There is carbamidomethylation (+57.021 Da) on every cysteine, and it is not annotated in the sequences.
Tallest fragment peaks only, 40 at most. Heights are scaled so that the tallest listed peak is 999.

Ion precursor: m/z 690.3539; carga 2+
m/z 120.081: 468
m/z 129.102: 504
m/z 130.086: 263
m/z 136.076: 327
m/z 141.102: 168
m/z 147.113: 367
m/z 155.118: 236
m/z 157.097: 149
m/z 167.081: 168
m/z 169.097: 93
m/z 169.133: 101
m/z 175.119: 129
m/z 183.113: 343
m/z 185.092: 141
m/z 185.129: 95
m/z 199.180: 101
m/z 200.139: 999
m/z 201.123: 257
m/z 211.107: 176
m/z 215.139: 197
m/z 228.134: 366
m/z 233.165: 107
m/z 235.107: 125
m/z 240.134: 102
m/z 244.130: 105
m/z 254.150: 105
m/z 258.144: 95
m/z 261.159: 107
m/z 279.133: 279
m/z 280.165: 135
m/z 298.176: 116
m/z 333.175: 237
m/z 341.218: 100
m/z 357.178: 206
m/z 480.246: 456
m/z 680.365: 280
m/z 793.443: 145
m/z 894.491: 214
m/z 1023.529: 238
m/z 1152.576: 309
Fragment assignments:
147.113,y1
333.175,y3
480.246,y4
680.365,y6
793.443,y7
894.491,y8
1023.529,y9
1152.576,y10
228.134,b2
357.178,b3
129.102,y1-H2O
130.086,y1-NH3
258.144,y2-H2O
211.107,b2-NH3
200.139,a2
183.113,int LS-H2O
201.123,int LS
215.139,int TL
233.165,int IF-CO
261.159,int IF
120.081,imm. F
Matches:
- NLEETLSIFGEK, 99%
PTMs: none
Theoretical neutral mass: 1378.6980 Da
Mass error: -3.5 ppm
Bond coverage: 8 of 11

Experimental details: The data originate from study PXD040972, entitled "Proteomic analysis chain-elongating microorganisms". Conditions of this sample: organism: Clostridium kluyveri-dominated enrichment culture; material: cell pellet; medium: mineral medium. The digestion used trypsin. The instrument in this experiment was Q Exactive; ions were fragmented by HCD.